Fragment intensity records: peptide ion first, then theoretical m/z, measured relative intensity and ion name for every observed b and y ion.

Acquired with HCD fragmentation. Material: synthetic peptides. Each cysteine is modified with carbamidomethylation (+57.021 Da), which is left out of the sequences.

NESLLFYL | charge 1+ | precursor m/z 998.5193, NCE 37
244.093 : 100 b2
331.125 : 45 b3
444.209 : 30 b4
557.293 : 15 b5

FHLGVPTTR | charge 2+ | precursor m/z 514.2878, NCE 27
175.119 : 2 y1
285.135 : 86 b2
398.219 : 34 b3
440.754 : 40 y8^2+
455.240 : 4 b4
474.267 : 26 y4
554.309 : 11 b5
573.336 : 5 y5
630.357 : 67 y6
743.441 : 100 y7

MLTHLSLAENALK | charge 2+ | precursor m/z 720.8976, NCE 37
147.113 : 88 y1
245.132 : 38 b2
260.197 : 36 y2
331.234 : 26 y3
346.180 : 8 b3
445.277 : 27 y4
483.238 : 39 b4
548.311 : 17 y10^2+
574.320 : 28 y5
596.323 : 40 b5
645.357 : 16 y6
683.354 : 31 b6
796.439 : 9 b7
845.473 : 100 y8
867.476 : 24 b8
958.557 : 65 y9
996.518 : 42 b9
1110.561 : 12 b10
1181.598 : 11 b11

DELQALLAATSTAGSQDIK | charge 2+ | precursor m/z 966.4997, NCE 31
147.113 : 11 y1
245.077 : 42 b2
260.197 : 11 y2
358.161 : 26 b3
486.219 : 15 b4
503.282 : 8 y4
557.257 : 53 b5
590.314 : 14 y5
647.336 : 34 y6
670.341 : 38 b6
718.373 : 24 y7
783.425 : 14 b7
819.421 : 20 y8
854.462 : 14 b8
906.453 : 36 y9
925.499 : 7 b9
1007.500 : 56 y10
1026.547 : 4 b10
1078.537 : 70 y11
1149.575 : 100 y12
1262.659 : 72 y13
1375.743 : 27 y14
1446.780 : 21 y15
1574.838 : 3 y16

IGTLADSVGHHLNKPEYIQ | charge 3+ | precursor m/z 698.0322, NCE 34
147.076 : 100 y1
171.113 : 44 b2
260.160 : 23 y2
272.160 : 56 b3
423.224 : 5 y3
552.266 : 3 y4
571.309 : 5 b6
639.833 : 4 y10^2+
649.319 : 42 y5
658.341 : 4 b7
668.344 : 9 y11^2+
761.394 : 13 y13^2+
777.414 : 9 y6
818.908 : 20 y14^2+
835.436 : 4 b16^2+
854.426 : 40 y15^2+
891.457 : 12 y7
910.968 : 7 y16^2+
916.968 : 12 b17^2+
973.510 : 5 b18^2+
990.003 : 22 y18^2+
1004.541 : 13 y8
1088.548 : 8 b11
1141.600 : 17 y9
1335.680 : 9 y11

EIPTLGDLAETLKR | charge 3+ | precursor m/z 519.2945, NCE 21
243.134 : 13 b2
501.783 : 15 y9^2+
558.325 : 6 y10^2+
608.848 : 7 y11^2+
657.375 : 100 y12^2+

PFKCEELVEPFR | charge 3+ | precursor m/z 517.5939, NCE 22
175.119 : 7 y1
210.124 : 8 y3^2+
245.128 : 4 b2
274.645 : 3 y4^2+
322.187 : 2 y2
324.179 : 11 y5^2+
331.652 : 4 b5^2+
373.223 : 2 b3
380.721 : 5 y6^2+
396.173 : 19 b6^2+
419.240 : 83 y3
452.715 : 77 b7^2+
502.250 : 56 b8^2+
533.254 : 2 b4
548.283 : 100 y4
566.771 : 38 b9^2+
589.779 : 2 y9^2+
615.297 : 2 b10^2+
647.351 : 69 y5
653.827 : 17 y10^2+
662.297 : 4 b5
688.831 : 1 b11^2+
727.361 : 24 y11^2+
760.435 : 17 y6
791.339 : 15 b6
889.478 : 2 y7
904.423 : 19 b7
1003.492 : 7 b8
1132.534 : 3 b9
1178.551 : 2 y9